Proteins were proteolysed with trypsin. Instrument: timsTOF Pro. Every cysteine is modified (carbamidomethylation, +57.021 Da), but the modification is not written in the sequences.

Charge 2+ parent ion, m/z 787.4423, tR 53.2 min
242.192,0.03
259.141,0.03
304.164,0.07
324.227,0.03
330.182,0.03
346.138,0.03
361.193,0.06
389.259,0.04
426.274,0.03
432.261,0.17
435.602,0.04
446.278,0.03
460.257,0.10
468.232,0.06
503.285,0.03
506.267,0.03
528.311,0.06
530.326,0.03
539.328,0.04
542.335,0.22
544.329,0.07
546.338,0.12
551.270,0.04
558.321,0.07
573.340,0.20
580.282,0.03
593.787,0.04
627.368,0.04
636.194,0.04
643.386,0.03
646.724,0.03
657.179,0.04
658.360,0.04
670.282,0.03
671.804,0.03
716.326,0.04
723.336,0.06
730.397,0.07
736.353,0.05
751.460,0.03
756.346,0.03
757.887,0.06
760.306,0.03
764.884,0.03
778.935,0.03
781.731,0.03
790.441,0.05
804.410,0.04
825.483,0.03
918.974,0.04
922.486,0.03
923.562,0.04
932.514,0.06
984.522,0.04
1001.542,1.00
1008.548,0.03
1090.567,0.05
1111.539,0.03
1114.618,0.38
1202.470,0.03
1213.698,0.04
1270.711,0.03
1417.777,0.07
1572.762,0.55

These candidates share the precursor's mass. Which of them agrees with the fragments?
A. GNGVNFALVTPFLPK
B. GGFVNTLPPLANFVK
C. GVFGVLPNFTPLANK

It is C, GVFGVLPNFTPLANK.

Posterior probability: 99%
Fragment matches:
- 1001.542: y9
- 1114.618: y10
- 542.335: y5
- 573.340: b6
- 432.261: a5
- 460.257: b5
- 304.164: b3
- 1417.777: y13
- 361.193: b4
- 790.441: y7
- 984.522: y9-NH3
- 1213.698: y11
- 1270.711: y12
- 778.935: prec-NH3 2+
- 643.386: y6